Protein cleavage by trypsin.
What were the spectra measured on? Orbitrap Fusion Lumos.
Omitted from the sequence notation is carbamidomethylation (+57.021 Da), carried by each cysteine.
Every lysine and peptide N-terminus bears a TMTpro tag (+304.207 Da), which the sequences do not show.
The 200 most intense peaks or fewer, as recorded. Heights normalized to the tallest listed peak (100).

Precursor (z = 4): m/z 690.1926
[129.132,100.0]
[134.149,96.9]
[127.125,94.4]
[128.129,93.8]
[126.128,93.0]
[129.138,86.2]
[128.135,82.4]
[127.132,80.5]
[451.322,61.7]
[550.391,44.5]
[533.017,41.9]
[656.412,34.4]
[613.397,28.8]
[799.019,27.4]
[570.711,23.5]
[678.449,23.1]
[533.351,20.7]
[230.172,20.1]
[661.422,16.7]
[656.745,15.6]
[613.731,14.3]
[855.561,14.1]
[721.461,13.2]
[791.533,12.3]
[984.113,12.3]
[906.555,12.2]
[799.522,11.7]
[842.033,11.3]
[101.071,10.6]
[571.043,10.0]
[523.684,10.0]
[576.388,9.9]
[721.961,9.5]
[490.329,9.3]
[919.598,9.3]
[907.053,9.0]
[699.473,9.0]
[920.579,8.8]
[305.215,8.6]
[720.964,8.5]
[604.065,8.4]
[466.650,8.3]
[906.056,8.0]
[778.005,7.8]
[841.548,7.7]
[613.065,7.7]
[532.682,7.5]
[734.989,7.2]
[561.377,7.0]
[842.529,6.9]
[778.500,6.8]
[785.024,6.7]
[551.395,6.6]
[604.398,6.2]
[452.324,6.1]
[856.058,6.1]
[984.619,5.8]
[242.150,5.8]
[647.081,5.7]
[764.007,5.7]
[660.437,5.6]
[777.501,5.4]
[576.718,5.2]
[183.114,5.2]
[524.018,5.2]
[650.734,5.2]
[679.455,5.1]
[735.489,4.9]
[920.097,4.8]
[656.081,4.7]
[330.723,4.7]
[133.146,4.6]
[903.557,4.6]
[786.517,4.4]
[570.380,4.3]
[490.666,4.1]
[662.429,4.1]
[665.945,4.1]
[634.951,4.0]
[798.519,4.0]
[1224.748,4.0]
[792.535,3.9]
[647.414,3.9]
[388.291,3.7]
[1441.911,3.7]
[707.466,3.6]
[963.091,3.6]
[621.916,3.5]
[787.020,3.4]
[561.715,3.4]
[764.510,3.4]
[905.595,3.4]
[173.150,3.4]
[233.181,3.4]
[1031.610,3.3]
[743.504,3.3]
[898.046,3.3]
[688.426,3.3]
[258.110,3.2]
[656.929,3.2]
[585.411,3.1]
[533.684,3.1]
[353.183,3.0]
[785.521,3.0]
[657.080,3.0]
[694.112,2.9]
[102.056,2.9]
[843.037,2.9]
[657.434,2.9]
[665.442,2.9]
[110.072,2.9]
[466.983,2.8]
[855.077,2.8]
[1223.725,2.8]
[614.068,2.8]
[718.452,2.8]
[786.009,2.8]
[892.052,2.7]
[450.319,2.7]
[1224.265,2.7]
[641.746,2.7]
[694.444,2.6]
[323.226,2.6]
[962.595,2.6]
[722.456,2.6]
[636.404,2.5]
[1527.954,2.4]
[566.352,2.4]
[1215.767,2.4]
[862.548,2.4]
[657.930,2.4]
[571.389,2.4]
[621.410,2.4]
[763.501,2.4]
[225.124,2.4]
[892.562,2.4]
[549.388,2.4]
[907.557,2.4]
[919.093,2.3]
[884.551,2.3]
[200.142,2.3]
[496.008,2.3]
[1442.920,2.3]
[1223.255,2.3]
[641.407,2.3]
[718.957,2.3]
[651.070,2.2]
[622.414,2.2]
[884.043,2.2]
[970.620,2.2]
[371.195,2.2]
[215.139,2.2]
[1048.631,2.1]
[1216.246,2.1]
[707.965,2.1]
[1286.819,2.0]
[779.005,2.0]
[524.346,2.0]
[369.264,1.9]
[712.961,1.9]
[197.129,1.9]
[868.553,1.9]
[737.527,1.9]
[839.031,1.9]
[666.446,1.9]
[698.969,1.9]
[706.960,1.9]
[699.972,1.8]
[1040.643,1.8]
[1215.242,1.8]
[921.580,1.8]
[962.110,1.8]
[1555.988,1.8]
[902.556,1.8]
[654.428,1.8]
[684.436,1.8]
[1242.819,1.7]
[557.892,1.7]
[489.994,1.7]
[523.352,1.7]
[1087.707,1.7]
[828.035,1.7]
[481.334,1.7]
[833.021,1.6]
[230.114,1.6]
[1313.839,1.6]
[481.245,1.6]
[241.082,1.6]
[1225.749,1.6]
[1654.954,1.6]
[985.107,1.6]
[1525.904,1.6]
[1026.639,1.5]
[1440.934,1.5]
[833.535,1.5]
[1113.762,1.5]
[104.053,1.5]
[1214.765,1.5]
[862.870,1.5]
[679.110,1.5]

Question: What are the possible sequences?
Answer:
#1 KKVEAQLQELQVK - 99%

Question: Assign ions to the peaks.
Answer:
101.07: imm(Q)
102.06: imm(E)
126.13: reporter
127.13: reporter
127.13: reporter
128.13: reporter
128.14: reporter
129.13: reporter
129.14: reporter
133.15: reporter
134.15: reporter
230.11: int. QE-CO
242.15: int. QL
258.11: int. QE
305.22: whole tag
353.18: int. LQE-H2O
369.26: b1²⁺
371.20: int. LQE
451.32: y1
452.32: y1 13C
466.65: b4³⁺
466.98: b4³⁺ 13C
490.33: b5³⁺
490.67: b5³⁺ 13C
533.02: b6³⁺
533.35: b6³⁺ 13C
533.68: b6³⁺ 13C2
550.39: y2
551.40: y2 13C
570.71: b7³⁺
571.04: b7³⁺ 13C
585.41: b2²⁺
613.40: b8³⁺
613.73: b8³⁺ 13C
614.07: b8³⁺ 13C2
634.95: b3²⁺
656.41: b9³⁺
656.75: b9³⁺ 13C
657.08: b9³⁺ 13C2
660.44: y3-H2O
661.42: y3-NH3
662.43: y3-NH3 13C
678.45: y3
679.46: y3 13C
694.11: b10³⁺
694.44: b10³⁺ 13C
699.47: b4²⁺
699.97: b4²⁺ 13C
734.99: b5²⁺
735.49: b5²⁺ 13C
791.53: y4
792.54: y4 13C
799.02: b6²⁺
799.52: b6²⁺ 13C
855.56: b7²⁺
856.06: b7²⁺ 13C
903.56: y5-NH3
919.60: b8²⁺
920.10: b8²⁺ 13C
920.58: y5
921.58: y5 13C
984.11: b9²⁺
984.62: b9²⁺ 13C
1031.61: y6-NH3
1048.63: y6

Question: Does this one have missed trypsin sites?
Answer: The sequence shows 2: after K1 and K2.

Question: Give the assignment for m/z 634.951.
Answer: For m/z 634.951, the assignment is b3²⁺: the first 3 residues (KKV), charge 2+.